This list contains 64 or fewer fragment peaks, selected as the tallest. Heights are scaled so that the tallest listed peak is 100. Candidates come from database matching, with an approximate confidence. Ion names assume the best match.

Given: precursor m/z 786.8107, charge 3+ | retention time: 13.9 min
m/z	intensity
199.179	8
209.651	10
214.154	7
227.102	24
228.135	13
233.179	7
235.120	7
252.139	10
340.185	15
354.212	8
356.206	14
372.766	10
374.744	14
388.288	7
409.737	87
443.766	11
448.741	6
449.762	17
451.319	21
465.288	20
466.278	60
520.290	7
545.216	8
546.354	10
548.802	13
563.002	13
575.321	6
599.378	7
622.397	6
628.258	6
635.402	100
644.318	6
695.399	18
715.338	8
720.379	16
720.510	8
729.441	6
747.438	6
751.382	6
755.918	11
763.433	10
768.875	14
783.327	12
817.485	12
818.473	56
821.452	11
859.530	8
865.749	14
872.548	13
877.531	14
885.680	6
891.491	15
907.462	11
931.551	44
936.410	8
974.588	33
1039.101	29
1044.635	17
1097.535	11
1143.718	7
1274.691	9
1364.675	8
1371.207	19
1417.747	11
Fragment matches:
451.319 y1 +K[TMTpro]
635.402 y3 +PS
374.744 y4 2+ +L
877.531 y5 +E
974.588 y6 +P
546.354 b2 +[TMTpro]-LQ
747.438 b4 +SN
818.473 b5 +A
931.551 b6 +L
1044.635 b7 +L
1143.718 b8 +V
859.530 y5-H2O
340.185 internal LPE
Matches: {"[TMTpro]-LQSNALLVQLPELPSK[TMTpro]": "confident"}
PTMs: a TMTpro tag on the N-terminus and a TMTpro tag on K16 | Calculated monoisotopic mass: 2357.4179 Da | Protein: Sorting nexin-10 (SNX10, Q9Y5X0) | Taxon: Homo sapiens | Precursor neutral mass: 2357.410 Da

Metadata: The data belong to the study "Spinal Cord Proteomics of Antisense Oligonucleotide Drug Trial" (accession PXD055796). The origin of the sample is Homo sapiens. Recorded for this sample: run type: fraction series; material: spinal cord tissue; extract: high-pH reversed-phase peptide fraction; fraction: 28. Protease for the digest: trypsin. Setup: Orbitrap Astral, HCD.